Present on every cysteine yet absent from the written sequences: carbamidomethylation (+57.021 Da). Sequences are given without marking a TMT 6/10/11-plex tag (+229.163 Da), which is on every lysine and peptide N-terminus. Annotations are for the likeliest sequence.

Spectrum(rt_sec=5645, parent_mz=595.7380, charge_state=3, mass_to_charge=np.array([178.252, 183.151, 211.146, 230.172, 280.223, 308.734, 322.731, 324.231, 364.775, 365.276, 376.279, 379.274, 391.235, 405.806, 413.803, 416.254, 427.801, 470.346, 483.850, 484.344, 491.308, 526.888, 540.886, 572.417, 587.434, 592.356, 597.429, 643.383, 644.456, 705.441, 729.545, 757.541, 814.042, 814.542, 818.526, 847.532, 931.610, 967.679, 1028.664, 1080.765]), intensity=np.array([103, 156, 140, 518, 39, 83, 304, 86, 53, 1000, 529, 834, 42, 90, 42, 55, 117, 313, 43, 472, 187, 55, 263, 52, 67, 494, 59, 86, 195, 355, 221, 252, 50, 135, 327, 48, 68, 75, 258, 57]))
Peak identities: y1 at 376.279, y2 at 491.308, y3 at 592.356, y4 at 705.441, y5 at 818.526, y6 at 931.610, y7 at 1028.664, b1 at 587.434, b2 at 644.456, b2++ at 322.731, b3 at 757.541, b3++ at 379.274, b4++ at 427.801, b5 at 967.679, b5++ at 484.344, b6 at 1080.765, b6++ at 540.886, b7++ at 597.429, a3 at 729.545, internal-IP-CO at 183.151, internal-IP at 211.146, internal-IPI at 324.231, cleaved tag at 230.172
Rank 1: KGIPILLTDK
Estimated confidence: confident, 99%
Modified residues: only the fixed ones
Precursor mass error: +9.9 ppm
Matched intensity: 72%
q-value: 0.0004
Protein match: Ig domain protein group 2 domain protein (Dhaf_4476, B8FWI0)
Taxon: Desulfitobacterium hafniense
Measured neutral mass: 1784.192 Da

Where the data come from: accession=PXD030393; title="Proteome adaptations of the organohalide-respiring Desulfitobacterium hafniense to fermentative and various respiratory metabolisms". organism=Desulfitobacterium hafniense DCB-2. The digestion used trypsin. For these measurements the instrument was Orbitrap Fusion Lumos and fragmentation was done by HCD.